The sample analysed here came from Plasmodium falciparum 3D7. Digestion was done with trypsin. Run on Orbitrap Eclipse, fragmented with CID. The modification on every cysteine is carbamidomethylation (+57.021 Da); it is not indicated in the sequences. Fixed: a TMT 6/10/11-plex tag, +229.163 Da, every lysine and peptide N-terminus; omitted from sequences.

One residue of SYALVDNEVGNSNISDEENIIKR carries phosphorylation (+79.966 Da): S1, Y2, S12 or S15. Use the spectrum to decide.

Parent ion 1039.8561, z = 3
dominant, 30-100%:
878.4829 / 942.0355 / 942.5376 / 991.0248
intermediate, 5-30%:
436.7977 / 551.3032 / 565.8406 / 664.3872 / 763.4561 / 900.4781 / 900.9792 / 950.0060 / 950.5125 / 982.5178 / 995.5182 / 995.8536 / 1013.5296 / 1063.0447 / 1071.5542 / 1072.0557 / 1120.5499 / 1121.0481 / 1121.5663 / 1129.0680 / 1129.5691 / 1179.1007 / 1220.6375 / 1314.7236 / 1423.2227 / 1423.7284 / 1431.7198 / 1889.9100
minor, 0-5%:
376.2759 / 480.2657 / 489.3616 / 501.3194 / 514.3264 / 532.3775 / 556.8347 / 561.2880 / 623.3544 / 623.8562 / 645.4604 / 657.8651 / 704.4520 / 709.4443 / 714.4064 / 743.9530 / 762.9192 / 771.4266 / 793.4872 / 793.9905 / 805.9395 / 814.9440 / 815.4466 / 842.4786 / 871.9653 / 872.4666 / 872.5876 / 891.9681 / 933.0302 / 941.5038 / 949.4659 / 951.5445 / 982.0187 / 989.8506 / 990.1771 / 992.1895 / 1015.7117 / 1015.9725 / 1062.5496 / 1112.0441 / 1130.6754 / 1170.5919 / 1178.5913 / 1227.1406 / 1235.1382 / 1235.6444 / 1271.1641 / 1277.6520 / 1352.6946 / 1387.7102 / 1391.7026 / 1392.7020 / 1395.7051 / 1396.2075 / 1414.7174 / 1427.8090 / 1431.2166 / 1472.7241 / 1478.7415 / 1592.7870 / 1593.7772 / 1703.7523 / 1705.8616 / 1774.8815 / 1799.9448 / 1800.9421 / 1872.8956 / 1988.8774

The location is S15: SYALVDNEVGNSNIS(+79.97)DEENIIKR. For b(12) at 1478.7415, b(13) at 1592.7870 and b(14) at 1705.8616, S15 gives a match and placement on S12 gives none. The ions b(4) at 664.3872, b(6) at 878.4829 and b(8) at 1121.5663 fit S15 and not Y2. b(4) at 664.3872, b(6) at 878.4829 and b(8) at 1121.5663 will fit S15 but will not fit S1.

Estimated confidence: 99%
Fragment assignments:
- 436.7977: y(5)^2+
- 480.2657: b(2)
- 501.3194: y(6)^2+
- 532.3775: y(2)
- 551.3032: b(3)
- 556.8347: y(7)-18^2+
- 565.8406: y(7)^2+
- 623.3544: y(8)^2+
- 623.8562: y(8)^2+ isotope
- 645.4604: y(3)
- 657.8651: y(9)-98^2+
- 664.3872: b(4)
- 714.4064: y(10)-98^2+
- 763.4561: b(5)
- 771.4266: y(11)-98^2+
- 814.9440: y(12)-98^2+
- 815.4466: y(12)-98^2+ isotope
- 871.9653: y(13)-98^2+
- 872.4666: y(13)-98^2+ isotope
- 872.5876: y(5)
- 878.4829: b(6)
- 900.4781: y(14)-98^2+
- 900.9792: y(14)-98^2+ isotope
- 949.4659: y(14)^2+
- 950.0060: y(15)-98^2+
- 950.5125: y(15)-98^2+ isotope
- 1071.5542: y(17)-98^2+
- 1072.0557: y(17)-98^2+ isotope
- 1120.5499: y(17)^2+
- 1121.0481: y(17)^2+ isotope
- 1121.5663: b(8)
- 1129.0680: y(18)-98^2+
- 1129.5691: y(18)-98^2+ isotope
- 1130.6754: y(7)
- 1178.5913: y(19)-98^2+
- 1179.1007: y(19)-98^2+ isotope
- 1220.6375: b(9)
- 1235.1382: y(20)-98^2+
- 1235.6444: y(20)-98^2+ isotope
- 1277.6520: b(10)
- 1314.7236: y(9)-98
- 1391.7026: b(11)
- 1392.7020: b(11) isotope
- 1427.8090: y(10)-98
- 1478.7415: b(12)
- 1592.7870: b(13)
- 1593.7772: b(13) isotope
- 1705.8616: b(14)
- 1774.8815: b(15)-98
- 1799.9448: y(14)-98
- 1800.9421: y(14)-98 isotope
- 1889.9100: b(16)-98